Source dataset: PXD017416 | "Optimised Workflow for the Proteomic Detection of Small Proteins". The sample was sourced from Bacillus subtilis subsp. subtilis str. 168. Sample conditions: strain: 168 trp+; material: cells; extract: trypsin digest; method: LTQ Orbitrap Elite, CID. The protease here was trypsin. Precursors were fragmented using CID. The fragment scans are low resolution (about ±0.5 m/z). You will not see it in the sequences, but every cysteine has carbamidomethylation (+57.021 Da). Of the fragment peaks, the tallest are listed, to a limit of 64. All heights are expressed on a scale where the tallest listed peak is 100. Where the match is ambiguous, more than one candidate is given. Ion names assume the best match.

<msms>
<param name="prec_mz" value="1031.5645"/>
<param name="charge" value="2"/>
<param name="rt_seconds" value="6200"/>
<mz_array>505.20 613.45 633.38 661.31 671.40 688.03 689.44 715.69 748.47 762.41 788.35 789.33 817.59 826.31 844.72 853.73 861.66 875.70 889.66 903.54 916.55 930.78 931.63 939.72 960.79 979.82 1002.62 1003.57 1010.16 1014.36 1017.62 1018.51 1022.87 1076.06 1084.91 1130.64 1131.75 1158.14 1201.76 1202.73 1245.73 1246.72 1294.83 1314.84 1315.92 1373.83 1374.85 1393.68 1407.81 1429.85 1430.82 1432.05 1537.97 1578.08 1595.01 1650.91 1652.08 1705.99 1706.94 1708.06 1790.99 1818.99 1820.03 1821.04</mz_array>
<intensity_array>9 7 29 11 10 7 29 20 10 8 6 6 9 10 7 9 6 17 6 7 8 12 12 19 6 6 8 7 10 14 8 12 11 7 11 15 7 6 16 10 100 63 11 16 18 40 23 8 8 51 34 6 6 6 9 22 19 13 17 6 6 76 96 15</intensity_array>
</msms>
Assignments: 633.38 is y5 | 671.40 is b7-H2O | 689.44 is b7 | 715.69 is b14²⁺ | 748.47 is y6 | 817.59 is b8 | 826.31 is y15²⁺ | 853.73 is b16²⁺ | 861.66 is y7 | 875.70 is y16²⁺ | 930.78 is y17-H2O²⁺ | 939.72 is y17²⁺ | 960.79 is y8 | 1022.87 is p-H2O²⁺ | 1130.64 is y10-H2O | 1201.76 is b12 | 1202.73 is b12 isotope | 1245.73 is y11 | 1246.72 is y11 isotope | 1314.84 is b13 | 1373.83 is y12 | 1374.85 is y12 isotope | 1429.85 is b14 | 1430.82 is b14 isotope | 1650.91 is y15 | 1652.08 is y15 isotope | 1705.99 is b16 | 1706.94 is b16 isotope | 1790.99 is a17 | 1818.99 is b17 | 1820.03 is b17 isotope
Proposed peptides:
1. AIQVGGYKPSTVIDFEIPK (99%)
Theoretical neutral mass: 2061.1146 Da | Share of listed intensity explained: 74% | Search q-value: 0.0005 | Protein: Alpha-galactosidase (melA, O34645) | Residues: 82-100 | Protein's organism: Bacillus subtilis | Cleavage: one end was not made by the enzyme